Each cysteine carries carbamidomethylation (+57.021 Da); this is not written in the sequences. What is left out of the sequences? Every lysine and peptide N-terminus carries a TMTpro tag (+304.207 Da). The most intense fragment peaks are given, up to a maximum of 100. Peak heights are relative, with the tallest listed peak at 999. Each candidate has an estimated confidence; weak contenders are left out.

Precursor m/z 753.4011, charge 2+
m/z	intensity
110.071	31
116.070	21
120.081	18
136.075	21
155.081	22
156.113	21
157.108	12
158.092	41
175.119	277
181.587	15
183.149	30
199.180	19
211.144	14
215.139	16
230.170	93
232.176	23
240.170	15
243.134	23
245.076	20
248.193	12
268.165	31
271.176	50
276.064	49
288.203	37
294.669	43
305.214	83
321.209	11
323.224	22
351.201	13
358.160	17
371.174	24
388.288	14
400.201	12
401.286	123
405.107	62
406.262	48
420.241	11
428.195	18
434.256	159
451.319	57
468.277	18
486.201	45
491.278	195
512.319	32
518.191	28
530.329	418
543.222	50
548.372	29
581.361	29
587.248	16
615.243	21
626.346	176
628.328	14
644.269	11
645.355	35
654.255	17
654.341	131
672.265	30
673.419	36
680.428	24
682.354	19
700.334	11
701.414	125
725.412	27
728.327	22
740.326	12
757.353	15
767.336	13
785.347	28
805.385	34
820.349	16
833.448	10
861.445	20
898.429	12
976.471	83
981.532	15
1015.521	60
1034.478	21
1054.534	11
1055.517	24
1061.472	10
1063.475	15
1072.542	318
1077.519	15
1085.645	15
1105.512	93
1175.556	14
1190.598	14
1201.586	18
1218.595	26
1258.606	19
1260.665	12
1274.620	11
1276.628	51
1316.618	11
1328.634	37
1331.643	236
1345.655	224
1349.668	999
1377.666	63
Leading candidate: EGPLCDELIR, 0.99
Formula: C58[13C]7H109N15[15N]2O21S | Theoretical neutral mass: 1504.7880 Da | Protein: 116 kDa U5 small nuclear ribonucleoprotein component (Eftud2, O08810) | Measured neutral mass: 1504.788 Da | Order not fixed by the main ion series: P3-L4
Fragment matches: y1-H2O+ = 157.108 | y1-NH3+ = 158.092 | y1+ = 175.119 | internal-GPL = 268.165 | y2-NH3+ = 271.176 | y2+ = 288.203 | cleaved tag = 305.214 | internal-DEL = 358.160 | internal-PLC = 371.174 | y3+ = 401.286 | internal-CDE = 405.107 | a1+ = 406.262 | internal-GPLC = 428.195 | b1+ = 434.256 | internal-PLCD = 486.201 | b2+ = 491.278 | y4-H2O+ = 512.319 | internal-LCDE = 518.191 | y4+ = 530.329 | internal-PLCDE = 615.243 | y5-NH3+ = 628.328 | y5+ = 645.355 | a4+ = 673.419 | b4+ = 701.414 | internal-PLCDEL = 728.327 | y6+ = 805.385 | a5+ = 833.448 | b5+ = 861.445 | b6+ = 976.471 | y8+ = 1015.521 | y9-H2O+ = 1054.534 | y9-NH3+ = 1055.517 | y9+ = 1072.542 | a7+ = 1077.519 | b7+ = 1105.512 | a8+ = 1190.598 | b8+ = 1218.595

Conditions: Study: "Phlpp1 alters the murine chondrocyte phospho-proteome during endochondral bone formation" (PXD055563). Organism: Mus musculus. Sample conditions: material: chondrocytes; extract: total protein (unenriched); fraction: 03. The protease here was trypsin. MS used: Orbitrap Fusion Lumos.